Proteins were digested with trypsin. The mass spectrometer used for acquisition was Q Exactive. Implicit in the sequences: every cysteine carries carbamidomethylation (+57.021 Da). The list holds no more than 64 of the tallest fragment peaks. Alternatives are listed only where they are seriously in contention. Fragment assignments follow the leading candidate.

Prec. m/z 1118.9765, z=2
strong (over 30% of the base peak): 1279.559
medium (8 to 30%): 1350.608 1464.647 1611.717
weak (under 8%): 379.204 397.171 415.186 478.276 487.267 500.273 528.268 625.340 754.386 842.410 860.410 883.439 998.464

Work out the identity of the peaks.
379.204 (y3 +GFR), 478.276 (y4 +V), 625.340 (y5 +F), 754.386 (y6 +E), 883.439 (y7 +E), 998.464 (y8 +D), 415.186 (b4), 528.268 (b5 +I), 860.410 (b8 +FNA), 1279.559 (y11-H3PO4), 1350.608 (y12-H3PO4), 1464.647 (y13-H3PO4), 1611.717 (y14-H3PO4), 397.171 (b4-H2O), 842.410 (b8-H2O), 500.273 (a5)

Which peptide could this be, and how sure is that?
EVADIFNAPS[Phospho]DDEEFVGFR
Probability: 0.99

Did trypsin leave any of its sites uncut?
No missed cleavages.

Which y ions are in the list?
y3, y4, y5, y6, y7 and y8.

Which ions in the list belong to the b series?
b4, b5 and b8.